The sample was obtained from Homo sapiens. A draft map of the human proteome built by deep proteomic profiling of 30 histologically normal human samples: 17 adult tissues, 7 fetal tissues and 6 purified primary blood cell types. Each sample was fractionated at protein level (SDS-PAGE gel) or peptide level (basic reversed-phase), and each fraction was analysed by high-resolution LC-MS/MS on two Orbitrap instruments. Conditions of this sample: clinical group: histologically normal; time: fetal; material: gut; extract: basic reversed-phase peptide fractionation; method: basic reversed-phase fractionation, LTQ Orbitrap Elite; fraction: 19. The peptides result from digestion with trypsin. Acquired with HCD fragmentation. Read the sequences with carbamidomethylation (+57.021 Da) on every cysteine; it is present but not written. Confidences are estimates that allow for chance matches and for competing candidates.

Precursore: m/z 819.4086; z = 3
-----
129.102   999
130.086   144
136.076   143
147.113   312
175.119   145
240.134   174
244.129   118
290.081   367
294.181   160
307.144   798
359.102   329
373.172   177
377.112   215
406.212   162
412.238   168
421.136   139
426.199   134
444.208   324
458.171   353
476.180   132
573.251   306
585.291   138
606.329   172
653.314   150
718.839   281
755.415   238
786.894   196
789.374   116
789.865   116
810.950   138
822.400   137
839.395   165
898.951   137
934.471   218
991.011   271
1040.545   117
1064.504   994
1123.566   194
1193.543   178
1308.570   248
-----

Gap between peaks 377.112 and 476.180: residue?
The residue mass of valine (V) is 99.068, which matches the gap of 99.068.

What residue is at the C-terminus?
Lysine, i.e. K.

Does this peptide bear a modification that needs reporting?
Yes, the peptide carries carbamylation on the N-terminus and deamidation on N1.

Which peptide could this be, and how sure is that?
(carb)-N(deam)MSVIAHVDHGKSTLTDSLVCK (confidence 90%)

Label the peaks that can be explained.
y1-H2O at 129.102, y2 at 307.144, b2 at 290.081, b4-H2O at 458.171, b3-H2O at 359.102, y1 at 147.113, y18 2+ at 991.011, y17 2+ at 934.471, b3 at 377.112, y10 at 1123.566, y5 at 606.329, y3 at 406.212, y1-NH3 at 130.086, y7 at 822.400, y16 2+ at 898.951, b4 at 476.180, y19 2+ at 1040.545

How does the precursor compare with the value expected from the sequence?
Computed m/z 819.4018, giving +8.3 ppm error.

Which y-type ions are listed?
y1, y2, y3, y5, y7, y10, y16, y17, y18 and y19.

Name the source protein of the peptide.
Elongation factor 2 (EEF2, P13639), residues 21 to 42.